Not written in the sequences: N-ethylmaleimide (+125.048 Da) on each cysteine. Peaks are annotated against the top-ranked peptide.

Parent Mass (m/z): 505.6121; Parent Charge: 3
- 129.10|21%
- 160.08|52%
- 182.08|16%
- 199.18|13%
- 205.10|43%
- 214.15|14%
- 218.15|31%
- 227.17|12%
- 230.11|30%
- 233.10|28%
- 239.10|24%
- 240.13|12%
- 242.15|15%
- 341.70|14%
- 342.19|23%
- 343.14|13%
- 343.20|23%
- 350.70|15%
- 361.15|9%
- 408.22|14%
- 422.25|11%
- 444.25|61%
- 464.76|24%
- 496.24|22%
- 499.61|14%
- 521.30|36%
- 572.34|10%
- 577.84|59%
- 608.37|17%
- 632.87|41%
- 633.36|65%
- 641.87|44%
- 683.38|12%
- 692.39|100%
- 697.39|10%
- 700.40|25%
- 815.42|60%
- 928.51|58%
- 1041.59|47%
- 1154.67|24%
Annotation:
m/z 218.15: y2
m/z 444.25: y4
m/z 572.34: y5
m/z 350.70: y6^2
m/z 408.22: y7^2
m/z 928.51: y8
m/z 464.76: y8^2
m/z 1041.59: y9
m/z 521.30: y9^2
m/z 1154.67: y10
m/z 577.84: y10^2
m/z 641.87: y11^2
m/z 692.39: y12^2
m/z 233.10: b2
m/z 361.15: b3
m/z 815.42: b7
m/z 129.10: y1-H2O
m/z 341.70: y6-H2O^2
m/z 342.19: y6-NH3^2
m/z 632.87: y11-H2O^2
m/z 633.36: y11-NH3^2
m/z 343.14: b3-H2O
m/z 683.38: b6-NH3
m/z 205.10: a2
m/z 499.61: prec-H2O^3
m/z 199.18: internal LL-CO
m/z 214.15: internal QL-CO
m/z 227.17: internal LL
m/z 230.11: internal TQ
m/z 242.15: internal QL
m/z 343.20: internal TQL
Hits:
- MTQLLLDQKPEAK, 99%
Elemental formula: C66H115N17O21S
Calculated mass: 1513.8174 Da
Error: -1.9 ppm
Explained intensity: 84%
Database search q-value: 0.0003
Residues the ladder does not order: P10-E11, A12-K13

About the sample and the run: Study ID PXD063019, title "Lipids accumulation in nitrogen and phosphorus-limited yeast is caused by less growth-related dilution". Species in the dataset: Yarrowia lipolytica and Rhodotorula toruloides. Recorded for this sample: strain: IFO0880; material: cells; method: label-free data-dependent acquisition, Orbitrap Fusion Lumos. Enzyme: trypsin. These are HCD spectra.